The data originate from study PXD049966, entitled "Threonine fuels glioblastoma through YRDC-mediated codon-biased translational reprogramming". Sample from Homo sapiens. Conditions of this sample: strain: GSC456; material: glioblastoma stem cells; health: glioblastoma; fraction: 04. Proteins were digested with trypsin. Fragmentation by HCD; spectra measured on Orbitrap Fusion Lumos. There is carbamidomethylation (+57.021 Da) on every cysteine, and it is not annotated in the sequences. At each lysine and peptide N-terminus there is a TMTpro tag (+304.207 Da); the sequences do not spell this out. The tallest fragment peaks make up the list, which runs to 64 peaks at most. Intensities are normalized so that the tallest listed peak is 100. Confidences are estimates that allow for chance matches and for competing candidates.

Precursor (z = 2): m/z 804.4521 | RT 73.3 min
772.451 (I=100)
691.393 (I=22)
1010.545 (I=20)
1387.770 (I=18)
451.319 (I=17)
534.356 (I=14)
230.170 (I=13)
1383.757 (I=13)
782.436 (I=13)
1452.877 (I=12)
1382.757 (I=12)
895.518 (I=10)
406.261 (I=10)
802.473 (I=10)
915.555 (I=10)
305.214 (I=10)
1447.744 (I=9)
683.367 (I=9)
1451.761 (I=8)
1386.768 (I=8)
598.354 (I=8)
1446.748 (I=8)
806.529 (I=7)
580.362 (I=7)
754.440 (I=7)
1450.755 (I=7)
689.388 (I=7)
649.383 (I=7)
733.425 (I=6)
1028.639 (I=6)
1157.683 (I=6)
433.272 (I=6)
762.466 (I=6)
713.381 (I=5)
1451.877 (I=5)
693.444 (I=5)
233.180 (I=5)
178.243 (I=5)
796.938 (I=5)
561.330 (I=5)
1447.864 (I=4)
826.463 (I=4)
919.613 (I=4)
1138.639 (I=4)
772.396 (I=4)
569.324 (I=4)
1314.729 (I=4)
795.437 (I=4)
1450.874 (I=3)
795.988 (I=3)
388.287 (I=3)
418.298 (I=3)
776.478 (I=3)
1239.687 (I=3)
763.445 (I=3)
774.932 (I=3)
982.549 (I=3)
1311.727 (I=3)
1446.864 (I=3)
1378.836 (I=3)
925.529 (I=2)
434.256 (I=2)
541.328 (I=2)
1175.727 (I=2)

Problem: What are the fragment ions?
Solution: 451.319 = y1 +K; 598.354 = y2 +M(ox); 713.381 = y3 +D; 826.463 = y4 +L; 925.529 = y5 +V; 406.261 = b1 +T; 569.324 = b2 +Y; 683.367 = b3 +N; 782.436 = b4 +V; 895.518 = b5 +L; 1010.545 = b6 +D; 534.356 = y2-CH4SO; 649.383 = y3-CH4SO; 762.466 = y4-CH4SO; 1138.639 = y7-CH4SO; 541.328 = a2; 754.440 = a4; 982.549 = a6; 772.451 = p-CH4SO^2; 795.437 = p-H2O^2; 305.214 = cleaved tag

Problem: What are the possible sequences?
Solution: TYNVLDM(ox)K (very high, 99%)

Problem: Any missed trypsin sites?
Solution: Count: 0.

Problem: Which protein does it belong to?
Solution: Complement C4-A (C4A, P0C0L4), residues 1383 to 1390 (not unique: other genes encoding it, 1).

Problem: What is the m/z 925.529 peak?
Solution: The ion observed at m/z 925.529 is y5. It represents the last 5 residues (VLDMK), charge 1+.

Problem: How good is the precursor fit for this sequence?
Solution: Calculated m/z: 804.4516; error: +0.7 ppm.